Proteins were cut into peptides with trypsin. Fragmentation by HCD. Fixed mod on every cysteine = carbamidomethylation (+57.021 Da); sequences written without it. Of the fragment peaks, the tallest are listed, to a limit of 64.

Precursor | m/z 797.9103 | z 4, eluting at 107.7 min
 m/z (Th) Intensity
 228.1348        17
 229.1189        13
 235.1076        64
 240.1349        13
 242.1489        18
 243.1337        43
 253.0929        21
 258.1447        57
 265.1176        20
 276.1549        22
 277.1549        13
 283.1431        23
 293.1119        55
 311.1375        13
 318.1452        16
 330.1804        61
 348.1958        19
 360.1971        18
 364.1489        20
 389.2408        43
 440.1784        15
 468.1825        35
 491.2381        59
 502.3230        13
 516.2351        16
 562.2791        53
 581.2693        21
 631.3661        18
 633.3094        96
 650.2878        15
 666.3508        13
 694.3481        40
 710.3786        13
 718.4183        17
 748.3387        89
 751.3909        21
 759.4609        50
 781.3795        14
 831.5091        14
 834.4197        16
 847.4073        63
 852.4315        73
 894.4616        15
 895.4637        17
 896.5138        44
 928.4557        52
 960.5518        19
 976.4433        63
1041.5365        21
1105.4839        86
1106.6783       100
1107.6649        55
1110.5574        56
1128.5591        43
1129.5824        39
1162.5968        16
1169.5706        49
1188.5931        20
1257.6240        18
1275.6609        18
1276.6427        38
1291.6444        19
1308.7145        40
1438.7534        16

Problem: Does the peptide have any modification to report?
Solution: Negative.

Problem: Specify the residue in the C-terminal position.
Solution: Residue: lysine (K).

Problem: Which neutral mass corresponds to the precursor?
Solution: Subtract 1.00728 from the m/z and multiply the result by 4: 3187.612 Da.

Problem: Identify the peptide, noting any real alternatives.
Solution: FSLLSQHDISFYEALESDPLHKELLEK (0.99)

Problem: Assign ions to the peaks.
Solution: 235.1076: b2, 258.1447: y2-H2O, 276.1549: y2, 330.1804: b3-H2O, 348.1958: b3, 364.1489: internal-YEA, 389.2408: y3, 440.1784: internal-FYE, 468.1825: internal-SQHD, 502.3230: y4, 631.3661: y5, 710.3786: y12-H2O²⁺, 759.4609: y6, 896.5138: y7, 928.4557: b8, 1041.5365: b9, 1106.6783: y9, 1110.5574: b10-H2O, 1128.5591: b10, 1188.5931: y20²⁺, 1257.6240: b11-H2O, 1275.6609: b11, 1308.7145: y11
Probable second peptide in the scan: SRGFGFVTYATVEEVDAAMNAR/3 at m/z 797.72, with 360.1971: y3, 491.2381: y4, 562.2791: y5, 633.3094: y6, 748.3387: y7, 751.3909: b7, 847.4073: y8, 852.4315: b8